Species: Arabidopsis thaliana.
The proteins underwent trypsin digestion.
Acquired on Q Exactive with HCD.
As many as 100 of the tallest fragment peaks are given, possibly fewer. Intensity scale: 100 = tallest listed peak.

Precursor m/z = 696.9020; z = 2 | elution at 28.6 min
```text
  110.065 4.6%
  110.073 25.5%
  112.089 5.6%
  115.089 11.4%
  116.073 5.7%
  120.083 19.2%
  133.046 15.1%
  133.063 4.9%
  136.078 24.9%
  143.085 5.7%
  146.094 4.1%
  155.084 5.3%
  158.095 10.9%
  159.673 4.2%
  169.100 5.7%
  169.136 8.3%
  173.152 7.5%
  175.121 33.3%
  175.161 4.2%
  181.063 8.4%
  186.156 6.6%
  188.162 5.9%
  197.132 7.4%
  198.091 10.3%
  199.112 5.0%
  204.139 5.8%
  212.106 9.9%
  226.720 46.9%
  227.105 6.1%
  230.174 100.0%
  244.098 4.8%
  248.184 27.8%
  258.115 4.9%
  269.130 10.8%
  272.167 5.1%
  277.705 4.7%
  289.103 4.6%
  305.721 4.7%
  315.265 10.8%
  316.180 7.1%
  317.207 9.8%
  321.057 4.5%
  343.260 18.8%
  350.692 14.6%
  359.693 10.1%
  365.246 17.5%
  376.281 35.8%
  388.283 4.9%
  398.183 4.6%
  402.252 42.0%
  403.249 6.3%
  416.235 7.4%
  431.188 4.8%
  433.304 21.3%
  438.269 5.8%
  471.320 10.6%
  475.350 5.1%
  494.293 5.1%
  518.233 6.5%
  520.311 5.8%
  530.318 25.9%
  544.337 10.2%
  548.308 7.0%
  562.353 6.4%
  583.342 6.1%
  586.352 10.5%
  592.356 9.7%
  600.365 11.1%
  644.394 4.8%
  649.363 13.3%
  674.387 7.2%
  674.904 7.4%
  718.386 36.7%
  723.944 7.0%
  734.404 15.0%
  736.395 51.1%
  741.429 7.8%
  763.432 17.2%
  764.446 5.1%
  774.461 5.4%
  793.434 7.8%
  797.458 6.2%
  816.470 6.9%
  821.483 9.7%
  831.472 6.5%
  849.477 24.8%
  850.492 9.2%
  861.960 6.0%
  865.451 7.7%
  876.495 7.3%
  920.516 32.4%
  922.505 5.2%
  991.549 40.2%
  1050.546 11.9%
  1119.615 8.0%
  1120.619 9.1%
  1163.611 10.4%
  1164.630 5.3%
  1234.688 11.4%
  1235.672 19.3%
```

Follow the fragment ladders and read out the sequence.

The precursor appears at m/z 696.9020 with charge 2+; its neutral mass is 1391.789 Da.

y series, C-terminal end first, starting from the mass of water plus a proton (19.018):
y1 175.121: +156.103 = R
y3 402.252: +227.131 = possibly A + R, or L/I + N, or Q + V (order not shown)
y 793.434: +391.182 = residues left unassigned
y 1050.546: +257.112 = possibly A + W, or E + Q (order not shown)
Last y -> MH+ (whole peptide): 342.25 = L/I with the terminal +229.16

b series (read from the N-terminus; start 1.007, a proton):
b1 343.260: +342.253 = L/I with the terminal +229.16
b2 471.320: +128.060 = Q
b3 600.365: +129.045 = E
b4 763.432: +163.067 = Y
b6 991.549: +228.117 = possibly D + L/I, or E + V (order not shown)
b7 1119.615: +128.066 = Q
From: last b ion; to: whole peptide (MH+ - H2O); difference: 255.17 = possibly R + V (order not shown)

b 1119.615 plus y 175.121 differs from the neutral mass plus two protons by 99.07 = V

From these steps alone: [TMT6plex]-LQEY<228.117>QVR. Read L as L or I.

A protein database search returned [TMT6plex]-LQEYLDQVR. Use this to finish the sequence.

LD weighs 228.111, for the gap of 228.117.
The whole peptide comes to 1391.761 Da, against 1391.789 measured.

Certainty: 0.99
Interpreted peaks:
- R-NH3 immonium, 112.089
- Y immonium, 136.078
- y(1)-NH3, 158.095
- y(1), 175.121
- intact tag, 230.174
- a(1), 315.265
- b(1), 343.260
- y(3), 402.252
- y(3) M+1, 403.249
- b(2), 471.320
- b(3)-NH3, 583.342
- b(3), 600.365
- b(4), 763.432
- b(4) M+1, 764.446
- y(6), 793.434
- b(6), 991.549
- y(8), 1050.546
- b(7), 1119.615
- b(7) M+1, 1120.619